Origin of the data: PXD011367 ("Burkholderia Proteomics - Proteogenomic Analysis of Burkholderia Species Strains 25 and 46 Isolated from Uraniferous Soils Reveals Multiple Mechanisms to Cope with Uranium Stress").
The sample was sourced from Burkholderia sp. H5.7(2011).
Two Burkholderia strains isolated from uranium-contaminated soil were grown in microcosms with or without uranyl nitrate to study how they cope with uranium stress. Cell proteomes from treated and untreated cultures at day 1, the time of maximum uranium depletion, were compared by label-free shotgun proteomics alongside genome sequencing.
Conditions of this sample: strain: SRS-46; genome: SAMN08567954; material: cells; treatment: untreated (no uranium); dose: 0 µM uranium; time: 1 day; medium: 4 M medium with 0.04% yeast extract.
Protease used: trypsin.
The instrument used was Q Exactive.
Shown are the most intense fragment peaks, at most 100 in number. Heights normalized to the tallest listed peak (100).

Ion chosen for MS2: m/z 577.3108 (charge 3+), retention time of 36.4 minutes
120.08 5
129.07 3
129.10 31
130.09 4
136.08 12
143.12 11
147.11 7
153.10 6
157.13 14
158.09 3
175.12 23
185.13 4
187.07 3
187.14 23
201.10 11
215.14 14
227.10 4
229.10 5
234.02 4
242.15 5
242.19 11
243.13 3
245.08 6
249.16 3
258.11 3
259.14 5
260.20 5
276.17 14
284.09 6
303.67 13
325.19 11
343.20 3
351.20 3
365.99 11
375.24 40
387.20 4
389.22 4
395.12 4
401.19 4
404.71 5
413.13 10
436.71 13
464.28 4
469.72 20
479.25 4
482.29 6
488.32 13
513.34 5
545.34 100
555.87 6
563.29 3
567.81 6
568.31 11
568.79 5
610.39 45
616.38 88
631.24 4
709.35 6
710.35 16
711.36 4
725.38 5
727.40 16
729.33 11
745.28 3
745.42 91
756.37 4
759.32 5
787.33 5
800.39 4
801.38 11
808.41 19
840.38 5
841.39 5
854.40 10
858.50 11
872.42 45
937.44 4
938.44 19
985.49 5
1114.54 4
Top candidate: LKM[Oxidation]PEGEAIEAGIVTR
Confidence: 99%
Theoretical neutral mass: 1728.9080 Da
Explained intensity: 59%
Backbone bonds with an ion: 11 of 15
Precursor neutral mass: 1728.911 Da
Order not fixed by the main ion series: L1-K2, P4-E7
Identified fragments: [(175.12, "y1 +R"), (276.17, "y2 +T"), (375.24, "y3 +V"), (488.32, "y4 +I"), (545.34, "y5 +G"), (616.38, "y6 +A"), (745.42, "y7 +E"), (858.50, "y8 +I"), (242.19, "b2 +LK"), (389.22, "b3 +M[Oxidation]"), (801.38, "b7"), (401.19, "b7^2"), (872.42, "b8 +A"), (436.71, "b8^2"), (985.49, "b9 +I"), (1114.54, "b10 +E"), (158.09, "y1-NH3"), (259.14, "y2-NH3"), (727.40, "y7-H2O"), (800.39, "y15-NH3^2"), (808.41, "b8-CH4SO"), (854.40, "b8-H2O"), (129.07, "int AG"), (157.13, "int AI-CO"), (185.13, "int AI"), (187.07, "int EG"), (215.14, "int IE-CO"), (227.10, "int PE"), (242.15, "int AGI"), (243.13, "int IE"), (258.11, "int GEA")]